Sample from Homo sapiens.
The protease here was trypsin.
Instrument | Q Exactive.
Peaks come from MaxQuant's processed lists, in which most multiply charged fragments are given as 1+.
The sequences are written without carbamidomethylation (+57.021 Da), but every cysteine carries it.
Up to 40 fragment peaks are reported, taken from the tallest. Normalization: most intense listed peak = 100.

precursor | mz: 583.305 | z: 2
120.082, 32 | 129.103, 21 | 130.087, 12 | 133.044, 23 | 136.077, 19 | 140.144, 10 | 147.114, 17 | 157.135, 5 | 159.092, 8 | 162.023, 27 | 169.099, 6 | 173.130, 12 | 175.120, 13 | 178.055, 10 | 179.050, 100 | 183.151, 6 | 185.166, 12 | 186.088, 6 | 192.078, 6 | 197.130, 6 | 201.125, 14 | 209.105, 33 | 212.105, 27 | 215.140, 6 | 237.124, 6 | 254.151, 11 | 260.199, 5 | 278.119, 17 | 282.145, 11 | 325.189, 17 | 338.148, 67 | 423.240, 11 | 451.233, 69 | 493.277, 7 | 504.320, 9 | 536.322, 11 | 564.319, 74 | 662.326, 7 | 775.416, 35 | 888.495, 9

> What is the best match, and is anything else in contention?
AHEILPNLVC, probability 99%

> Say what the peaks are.
  179.050 y1
  278.119 y2
  209.105 b2
  338.148 b3
  451.233 b4
  564.319 b5
  775.416 b7
  888.495 b8
  423.240 a4
  536.322 a5
  212.105 PN internal
  325.189 LPN internal
  493.277 HEIL internal
  133.044 C(cam) immonium

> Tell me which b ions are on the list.
b2, b3, b4, b5, b7 and b8.

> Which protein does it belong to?
T-complex protein 1 subunit theta (CCT8, P50990), residues 139 to 148.

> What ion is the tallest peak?
At m/z 179.050: y1, corresponding to the last residue (C), charge 1+.